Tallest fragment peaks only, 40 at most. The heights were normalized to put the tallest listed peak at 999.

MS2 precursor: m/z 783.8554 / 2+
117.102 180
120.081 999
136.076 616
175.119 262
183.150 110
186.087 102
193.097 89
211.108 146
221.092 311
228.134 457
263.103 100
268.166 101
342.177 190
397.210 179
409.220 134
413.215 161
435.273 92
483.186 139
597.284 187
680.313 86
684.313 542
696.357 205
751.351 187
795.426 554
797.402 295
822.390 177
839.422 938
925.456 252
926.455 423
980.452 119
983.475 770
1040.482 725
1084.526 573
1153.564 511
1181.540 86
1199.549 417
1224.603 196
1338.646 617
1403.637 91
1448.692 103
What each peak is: [(175.119, "y1"), (435.273, "y3"), (839.422, "y6"), (926.455, "y7"), (983.475, "y8"), (1084.526, "y9"), (1199.549, "y10"), (1403.637, "y12"), (221.092, "b2"), (483.186, "b4"), (822.390, "y6-NH3"), (1181.540, "y10-H2O"), (193.097, "a2"), (263.103, "int(FD)"), (120.081, "Imm-F"), (136.076, "Imm-Y")]
Call: YGFDTGSPC[Carbamidomethyl]FFLR
Estimated confidence: firm
Not ruled out: nothing close
Elemental formula: C73H99N17O20S
Intensity explained: 49%
Backbone bonds with an ion: 9 of 12
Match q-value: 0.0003
Organism: Nematostella vectensis
Stretches of unproven order: P8-F10, F11-L12

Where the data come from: The specimen is from Nematostella vectensis. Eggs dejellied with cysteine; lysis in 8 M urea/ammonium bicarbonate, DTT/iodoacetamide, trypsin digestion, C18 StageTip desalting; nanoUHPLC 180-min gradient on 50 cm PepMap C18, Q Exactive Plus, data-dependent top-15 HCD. Digestion of the proteins employed trypsin. Where isotope peaks gave a fragment's charge, it was converted to its singly charged m/z.